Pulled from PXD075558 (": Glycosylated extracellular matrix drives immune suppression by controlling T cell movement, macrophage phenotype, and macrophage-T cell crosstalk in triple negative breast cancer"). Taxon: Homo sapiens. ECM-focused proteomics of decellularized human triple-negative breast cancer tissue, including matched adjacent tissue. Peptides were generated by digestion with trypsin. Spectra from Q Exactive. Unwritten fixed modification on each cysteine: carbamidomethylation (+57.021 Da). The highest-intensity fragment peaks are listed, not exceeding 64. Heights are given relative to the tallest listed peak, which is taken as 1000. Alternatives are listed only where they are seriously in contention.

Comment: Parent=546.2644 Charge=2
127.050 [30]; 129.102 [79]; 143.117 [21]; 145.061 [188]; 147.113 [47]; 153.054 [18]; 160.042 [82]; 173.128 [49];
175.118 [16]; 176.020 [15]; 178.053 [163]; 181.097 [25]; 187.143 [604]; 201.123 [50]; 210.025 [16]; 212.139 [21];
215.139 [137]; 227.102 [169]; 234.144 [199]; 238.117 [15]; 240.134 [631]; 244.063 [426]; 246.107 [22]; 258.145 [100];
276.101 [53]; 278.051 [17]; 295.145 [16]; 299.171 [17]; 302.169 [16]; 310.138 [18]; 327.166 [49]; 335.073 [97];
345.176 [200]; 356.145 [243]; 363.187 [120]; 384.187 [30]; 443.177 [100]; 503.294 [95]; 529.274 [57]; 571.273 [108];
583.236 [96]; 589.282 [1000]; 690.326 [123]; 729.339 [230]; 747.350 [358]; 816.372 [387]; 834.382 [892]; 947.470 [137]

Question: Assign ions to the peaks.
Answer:
y1 +K: 147.113
y2 +S: 234.144
y3 +E: 363.187
y5 +PE: 589.282
y5^2: 295.145
y6 +T: 690.326
y7 +G: 747.350
y8 +S: 834.382
y9 +L: 947.470
b1 +(+43.01)-T: 145.061
b2 +L: 258.145
b3 +S: 345.176
b7: 729.339
y1-H2O: 129.102
y5-H2O: 571.273
y8-H2O: 816.372
b2-H2O: 240.134
b3-H2O: 327.166
b4-H2O: 384.187
internal-LS-CO: 173.128
internal-LS: 201.123
internal-PE: 227.102
internal-SGT: 246.107
internal-PEE: 356.145
internal-PEES: 443.177

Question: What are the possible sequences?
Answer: (+43.01)-TLSGTPEESK (90%)

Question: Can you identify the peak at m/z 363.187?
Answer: The ion observed at m/z 363.187 is y3. It represents the last 3 residues (ESK), charge 1+.